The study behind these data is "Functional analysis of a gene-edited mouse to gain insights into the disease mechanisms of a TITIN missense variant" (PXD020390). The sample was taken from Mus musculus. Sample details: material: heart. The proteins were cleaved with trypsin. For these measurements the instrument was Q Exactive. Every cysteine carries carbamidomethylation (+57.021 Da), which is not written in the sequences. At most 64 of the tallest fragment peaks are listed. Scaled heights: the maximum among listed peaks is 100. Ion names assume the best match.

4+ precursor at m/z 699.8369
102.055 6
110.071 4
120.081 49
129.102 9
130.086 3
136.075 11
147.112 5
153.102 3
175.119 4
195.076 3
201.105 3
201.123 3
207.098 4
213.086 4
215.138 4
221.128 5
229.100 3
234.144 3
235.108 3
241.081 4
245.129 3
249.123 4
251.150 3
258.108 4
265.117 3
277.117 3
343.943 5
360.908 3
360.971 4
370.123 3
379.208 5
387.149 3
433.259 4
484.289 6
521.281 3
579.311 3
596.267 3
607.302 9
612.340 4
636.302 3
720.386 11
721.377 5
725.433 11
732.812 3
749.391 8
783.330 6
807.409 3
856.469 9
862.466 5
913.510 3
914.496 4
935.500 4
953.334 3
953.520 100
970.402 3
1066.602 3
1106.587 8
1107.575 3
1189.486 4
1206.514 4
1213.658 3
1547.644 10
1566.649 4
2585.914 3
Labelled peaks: 147.112 y1 +K, 234.144 y2 +S, 484.289 y4 +HI, 612.340 y5 +Q, 725.433 y6 +L, 856.469 y7 +M, 953.520 y8 +P, 1066.602 y9 +L, 1213.658 y10 +F, 258.108 b2 +QE, 387.149 b3 +E, 1206.514 b10, 129.102 y1-H2O, 130.086 y1-NH3, 935.500 y8-H2O, 241.081 b2-NH3, 370.123 b3-NH3, 596.267 b5-H2O, 1189.486 b10-NH3, 732.812 b12-H2O++, 1566.649 b13-NH3, 783.330 b13-H2O++, 201.105 internal-PM-CO, 201.123 internal-IS, 221.128 internal-TF-CO, 229.100 internal-PM, 245.129 internal-ML, 249.123 internal-TF, 251.150 internal-HI, 277.117 internal-FE, 379.208 internal-LQH, 607.302 internal-PMLQH, 720.386 internal-PMLQHI, 102.055 imm. E, 110.071 imm. H, 120.081 imm. F
Candidate peptides:
#1 QEELNSKMMDFETFLPMLQHISK	90%
Chemical formula: C123H194N30O38S3; Theoretical neutral mass: 2795.3332 Da; Explained intensity: 72%; Bond coverage: 12 of 22; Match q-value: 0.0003; From protein: Myosin light chain 3 (Myl3, P09542); Position in protein: 110-132; Precursor neutral mass: 2795.318 Da